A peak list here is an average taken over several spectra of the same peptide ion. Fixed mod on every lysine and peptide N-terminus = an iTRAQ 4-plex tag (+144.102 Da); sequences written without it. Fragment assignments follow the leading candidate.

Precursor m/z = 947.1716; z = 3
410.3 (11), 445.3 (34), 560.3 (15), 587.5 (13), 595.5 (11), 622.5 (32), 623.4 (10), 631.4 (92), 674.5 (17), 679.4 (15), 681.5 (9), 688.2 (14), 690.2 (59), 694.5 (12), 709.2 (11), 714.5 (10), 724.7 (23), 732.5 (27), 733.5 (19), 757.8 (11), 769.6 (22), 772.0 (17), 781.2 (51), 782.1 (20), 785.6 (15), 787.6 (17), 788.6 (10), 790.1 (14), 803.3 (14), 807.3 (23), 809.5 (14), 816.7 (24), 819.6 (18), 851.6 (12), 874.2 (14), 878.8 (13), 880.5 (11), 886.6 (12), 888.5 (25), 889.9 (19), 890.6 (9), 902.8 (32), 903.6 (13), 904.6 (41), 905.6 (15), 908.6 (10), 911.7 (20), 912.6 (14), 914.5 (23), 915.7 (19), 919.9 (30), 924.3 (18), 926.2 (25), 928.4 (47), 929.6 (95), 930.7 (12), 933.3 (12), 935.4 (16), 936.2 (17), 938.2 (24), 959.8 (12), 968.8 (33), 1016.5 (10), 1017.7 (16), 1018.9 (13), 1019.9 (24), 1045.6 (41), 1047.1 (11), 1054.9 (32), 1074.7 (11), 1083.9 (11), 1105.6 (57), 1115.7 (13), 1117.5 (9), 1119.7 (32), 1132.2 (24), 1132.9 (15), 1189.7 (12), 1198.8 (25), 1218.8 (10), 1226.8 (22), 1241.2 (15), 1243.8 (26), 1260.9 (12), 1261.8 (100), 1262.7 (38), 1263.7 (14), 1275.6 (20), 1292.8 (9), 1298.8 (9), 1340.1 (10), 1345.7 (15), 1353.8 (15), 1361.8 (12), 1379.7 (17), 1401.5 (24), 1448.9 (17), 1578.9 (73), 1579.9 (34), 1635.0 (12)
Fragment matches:
- y3, 445.3
- y4, 560.3
- b4, 587.5
- y5, 631.4
- b5, 674.5
- y12++, 688.2
- y6-H2O, 714.5
- y6, 732.5
- b13-H2O++, 781.2
- b6, 787.6
- b6 M+1, 788.6
- b13++, 790.1
- y8-H2O, 886.6
- b7, 888.5
- y8, 904.6
- y8 M+1, 905.6
- b16++, 968.8
- y9, 1017.7
- b18-H2O++, 1045.6
- b18++, 1054.9
- y19++, 1083.9
- b19++, 1105.6
- b22++, 1226.8
- y11, 1261.8
- y11 M+1, 1262.7
- b13, 1578.9
- b13 M+1, 1579.9
Best hit: IELSSLTQTNM[Oxidation]SLPFITATADGPK (very strong)
Modified residues: oxidation on M11
Elemental formula: C119[13C]6H207N29[15N]2O41S
Calculated monoisotopic mass: 2838.4928 Da
Backbone bonds with an ion: 13 of 23

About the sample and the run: This one is from Arabidopsis thaliana. Acquired with CID fragmentation. Fragment tolerance: 0.5 m/z.